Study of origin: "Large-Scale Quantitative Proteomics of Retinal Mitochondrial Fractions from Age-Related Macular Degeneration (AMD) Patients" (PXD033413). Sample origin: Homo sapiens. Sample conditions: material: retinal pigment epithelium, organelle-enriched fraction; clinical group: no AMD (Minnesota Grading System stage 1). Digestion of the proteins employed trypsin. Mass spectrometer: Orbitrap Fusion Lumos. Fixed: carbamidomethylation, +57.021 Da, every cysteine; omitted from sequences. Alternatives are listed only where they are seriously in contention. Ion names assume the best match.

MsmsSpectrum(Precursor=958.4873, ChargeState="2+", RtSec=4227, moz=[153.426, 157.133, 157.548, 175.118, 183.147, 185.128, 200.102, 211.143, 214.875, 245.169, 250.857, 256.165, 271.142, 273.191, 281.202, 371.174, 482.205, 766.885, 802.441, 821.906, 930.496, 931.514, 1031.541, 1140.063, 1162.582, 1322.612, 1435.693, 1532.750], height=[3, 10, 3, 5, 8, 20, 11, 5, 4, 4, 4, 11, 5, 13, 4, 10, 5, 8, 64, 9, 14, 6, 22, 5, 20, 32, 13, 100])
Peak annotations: 175.118: y(1) +R, 802.441: y(8), 930.496: y(9) +Q, 1031.541: y(10) +T, 1162.582: y(11) +M, 1322.612: y(12) +C, 1435.693: y(13) +L, 1532.750: y(14) +P, 766.885: y(14)^2+, 185.128: b(2) +LA, 256.165: b(3) +A, 821.906: y(15)-H2O^2+, 157.133: a(2), 183.147: internal-PL-CO, 200.102: internal-AQ, 211.143: internal-PL, 371.174: internal-PLC
Putative peptide: LAAQPLCMTQPTASGTLR
How sure: 0.99
Theoretical neutral mass: 1914.9656 Da; Precursor mass error: -2.9 ppm; From protein: Rhotekin (RTKN, Q9BST9); Position in protein: 300-317; Neutral mass: 1914.960 Da; Order not shown by the fragments: L1-A2, P11-L17